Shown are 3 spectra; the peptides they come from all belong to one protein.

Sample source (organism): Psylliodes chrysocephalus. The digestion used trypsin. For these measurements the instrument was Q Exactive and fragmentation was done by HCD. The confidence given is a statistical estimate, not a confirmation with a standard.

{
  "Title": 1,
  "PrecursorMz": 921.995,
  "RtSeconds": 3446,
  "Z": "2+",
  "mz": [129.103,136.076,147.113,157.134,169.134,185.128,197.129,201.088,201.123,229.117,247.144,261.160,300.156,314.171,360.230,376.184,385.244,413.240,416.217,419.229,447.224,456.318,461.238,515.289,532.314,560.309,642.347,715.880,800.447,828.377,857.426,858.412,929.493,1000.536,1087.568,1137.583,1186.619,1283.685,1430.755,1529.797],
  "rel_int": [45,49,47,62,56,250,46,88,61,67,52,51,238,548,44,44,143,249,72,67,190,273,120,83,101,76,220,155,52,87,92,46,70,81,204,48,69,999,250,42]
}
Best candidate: IAEVFPVSAENTEPLVK (0.99)
Peak assignments: 1283.685 is y12; 314.171 is b3; 456.318 is y4; 185.128 is b2; 1430.755 is y13; 413.240 is b4; 300.156 is int AEV; 642.347 is y12²⁺; 1087.568 is y10; 447.224 is int AEVF; 715.880 is y13²⁺; 385.244 is a4; 532.314 is a5; 201.088 is int AE; 1000.536 is y9; 560.309 is b5; 929.493 is y8; 229.117 is int EV; 157.134 is a2; 201.123 is int EV-CO; 169.134 is int PV-CO; 800.447 is y7; 247.144 is int VF; 147.113 is y1; 197.129 is int PV; 129.103 is y1-H2O

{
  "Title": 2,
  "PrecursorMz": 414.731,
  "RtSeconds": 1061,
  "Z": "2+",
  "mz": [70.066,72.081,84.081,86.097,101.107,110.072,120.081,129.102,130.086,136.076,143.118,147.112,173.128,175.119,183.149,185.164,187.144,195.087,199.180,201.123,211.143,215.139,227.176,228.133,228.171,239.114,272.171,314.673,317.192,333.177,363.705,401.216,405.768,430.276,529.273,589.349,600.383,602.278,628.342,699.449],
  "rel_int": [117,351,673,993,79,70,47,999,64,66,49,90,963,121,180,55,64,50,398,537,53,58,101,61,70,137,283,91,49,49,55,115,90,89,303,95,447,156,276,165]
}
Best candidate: SLVQEPR (0.98)
Peak assignments: 86.097 is L/I immonium; 173.128 is a2; 201.123 is b2; 72.081 is V immonium; 529.273 is y4; 272.171 is y2; 628.342 is y5; 175.119 is y1; 70.066 is P immonium; 401.216 is y3; 314.673 is y5²⁺; 228.133 is int VQ

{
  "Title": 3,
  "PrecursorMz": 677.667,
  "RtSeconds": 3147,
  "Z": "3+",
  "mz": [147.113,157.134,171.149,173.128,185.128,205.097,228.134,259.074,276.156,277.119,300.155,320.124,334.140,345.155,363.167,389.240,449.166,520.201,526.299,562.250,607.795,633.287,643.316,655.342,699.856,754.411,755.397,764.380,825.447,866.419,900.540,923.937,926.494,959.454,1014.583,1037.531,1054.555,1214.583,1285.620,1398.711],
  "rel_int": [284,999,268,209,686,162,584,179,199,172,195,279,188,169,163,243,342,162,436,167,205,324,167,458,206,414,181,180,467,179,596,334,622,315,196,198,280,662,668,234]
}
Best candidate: IADGFELAC(+57.02)QTAVEHLEK (0.99)
Peak assignments: 157.134 is a2; 185.128 is b2; 1285.620 is y11; 1214.583 is y10; 926.494 is y8; 825.447 is y7; 655.342 is y5; 526.299 is y4; 754.411 is y6; 449.166 is int DGFE; 923.937 is y16²⁺; 633.287 is b6; 959.454 is y17²⁺; 147.113 is y1; 1054.555 is y9; 320.124 is int DGF; 389.240 is y3; 1398.711 is y12; 699.856 is y12²⁺; 607.795 is y10²⁺; 276.156 is y2; 1037.531 is y9-NH3; 300.155 is b3; 334.140 is int GFE; 764.380 is y13²⁺; 866.419 is y15²⁺; 277.119 is int FE; 643.316 is y11²⁺; 205.097 is int GF

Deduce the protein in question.
T-complex protein 1 subunit epsilon (PSYICH_LOCUS14974, A0A9P0GH00).

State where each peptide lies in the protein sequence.
IADGFELACQTAVEHLEK (134-151), IAEVFPVSAENTEPLVK (152-168), SLVQEPR (412-418).

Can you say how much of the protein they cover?
42 of 540 residues; coverage 8%.